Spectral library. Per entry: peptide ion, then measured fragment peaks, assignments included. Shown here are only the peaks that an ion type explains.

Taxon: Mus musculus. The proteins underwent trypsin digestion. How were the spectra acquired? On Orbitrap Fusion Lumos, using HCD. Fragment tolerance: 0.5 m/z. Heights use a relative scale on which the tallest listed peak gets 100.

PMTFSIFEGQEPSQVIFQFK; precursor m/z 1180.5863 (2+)
1519.80 <26> = y13-NH3+
1408.64 <27> = y12+ isotope
1407.72 <56> = y12+
1222.65 <34> = y10+
1094.51 <43> = y9+ isotope
1093.60 <88> = y9+
683.43 <21> = y5+ isotope
682.34 <65> = y5+
678.34 <20> = b6+ isotope
677.26 <34> = b6+
659.36 <42> = b6-H2O+
570.14 <21> = y4+ isotope
569.29 <72> = y4+
564.27 <37> = b5+
546.22 <68> = b5-H2O+
536.34 <20> = a5+
478.17 <21> = b4+ isotope
477.18 <60> = b4+
459.19 <60> = b4-H2O+
422.27 <29> = y3+
405.21 <55> = y3-NH3+
404.13 <27> = y3-H2O+
330.21 <88> = b3+
312.11 <100> = b3-H2O+
294.27 <70> = y2+
276.15 <27> = y2-H2O+
229.12 <81> = b2+
201.18 <62> = a2+
How sure: 99%

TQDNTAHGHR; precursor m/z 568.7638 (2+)
908.37 <37> = y8+ isotope
907.43 <100> = y8+
793.37 <12> = y7+ isotope
792.38 <31> = y7+
768.35 <6> = b7+
740.32 <6> = a7+
679.35 <7> = y6+ isotope
678.35 <26> = y6+
578.29 <10> = y5+ isotope
577.28 <29> = y5+
560.02 <55> = p-H2O++
518.32 <11> = y9++
507.26 <19> = y4+ isotope
506.24 <54> = y4+
454.32 <21> = y8++
396.70 <16> = y7++
370.39 <7> = y3+ isotope
369.26 <58> = y3+
345.09 <12> = b3+
312.23 <13> = y2+
289.29 <6> = y5++
230.18 <42> = b2+
212.11 <13> = b2-H2O+
175.20 <38> = y1+
110.15 <12> = H immonium
How sure: 99%

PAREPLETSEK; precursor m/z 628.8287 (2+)
1110.57 <46> = b10+
1082.59 <23> = a10+
981.49 <40> = b9+
963.47 <31> = b9-H2O+
953.52 <22> = a9+
894.43 <31> = b8+
877.47 <22> = b8-NH3+
803.39 <28> = y7+
793.43 <75> = b7+
765.45 <27> = a7+
664.37 <35> = b6+
636.35 <25> = a6+
620.11 <100> = p-H2O++
580.43 <39> = y10++
545.25 <22> = y9++
491.48 <21> = b9++
464.24 <63> = y4+
454.34 <42> = b4+
447.84 <50> = b8++
397.41 <47> = b7++
364.22 <22> = y3+ isotope
363.21 <63> = y3+
276.22 <30> = y2+
147.18 <99> = y1+
129.13 <78> = y1-H2O+
How sure: 99%

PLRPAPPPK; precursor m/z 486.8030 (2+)
633.44 <5> = b6+ isotope
632.37 <12> = b6+
588.38 <4> = y6-H2O+
536.32 <15> = b5+ isotope
535.31 <62> = b5+
507.31 <6> = a5+
464.29 <5> = b4+
439.22 <4> = y4+ isotope
438.23 <12> = y4+
367.26 <8> = b3+
365.40 <19> = b7++
341.29 <18> = y3+
316.85 <100> = b6++
268.35 <16> = b5++
244.20 <15> = y2+
226.15 <6> = y2-H2O+
183.16 <7> = a2+
147.13 <13> = y1+
129.16 <14> = y1-H2O+
How sure: 99%

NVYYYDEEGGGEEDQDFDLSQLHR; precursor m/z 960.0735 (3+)
1373.70 <26> = y11+
1258.67 <20> = y10+
1131.50 <20> = y9+ isotope
1130.62 <40> = y9+
1015.52 <42> = y8+
868.40 <33> = y7+
816.16 <44> = y13++
807.52 <25> = y13-H2O++
753.42 <50> = y6+
640.39 <53> = y5+
553.27 <19> = y4+
425.27 <20> = y3+
377.24 <64> = b3+ or y6++
312.22 <34> = y2+
214.12 <61> = b2+
186.19 <100> = a2+
175.13 <44> = y1+
How sure: 99%